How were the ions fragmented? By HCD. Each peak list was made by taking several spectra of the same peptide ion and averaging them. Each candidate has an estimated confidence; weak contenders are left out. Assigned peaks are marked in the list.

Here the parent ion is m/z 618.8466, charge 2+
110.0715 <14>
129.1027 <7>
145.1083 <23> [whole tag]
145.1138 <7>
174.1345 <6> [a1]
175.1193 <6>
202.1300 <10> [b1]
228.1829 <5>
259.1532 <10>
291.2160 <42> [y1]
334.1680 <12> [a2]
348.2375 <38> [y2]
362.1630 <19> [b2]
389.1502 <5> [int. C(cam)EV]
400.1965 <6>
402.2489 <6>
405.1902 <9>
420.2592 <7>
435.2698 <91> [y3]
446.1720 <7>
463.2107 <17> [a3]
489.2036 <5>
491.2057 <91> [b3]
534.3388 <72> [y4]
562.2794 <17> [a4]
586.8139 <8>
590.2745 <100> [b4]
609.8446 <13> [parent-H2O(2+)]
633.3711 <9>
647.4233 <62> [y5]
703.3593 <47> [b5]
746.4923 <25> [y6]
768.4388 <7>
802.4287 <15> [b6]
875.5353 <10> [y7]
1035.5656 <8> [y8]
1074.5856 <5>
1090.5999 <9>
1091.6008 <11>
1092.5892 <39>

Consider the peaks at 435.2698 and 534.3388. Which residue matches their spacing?
Gap 99.0690: valine (V), residue mass 99.0684.

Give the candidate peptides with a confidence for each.
(itraq4)-GC(cam)EVIVSGK(itraq4)
Assignment confidence: near certain

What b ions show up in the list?
b1, b2, b3, b4, b5 and b6.

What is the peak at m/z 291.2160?
Ion y1 is the peak at m/z 291.2160: the last residue (K), charge 1+.

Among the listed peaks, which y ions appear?
y1, y2, y3, y4, y5, y6, y7 and y8.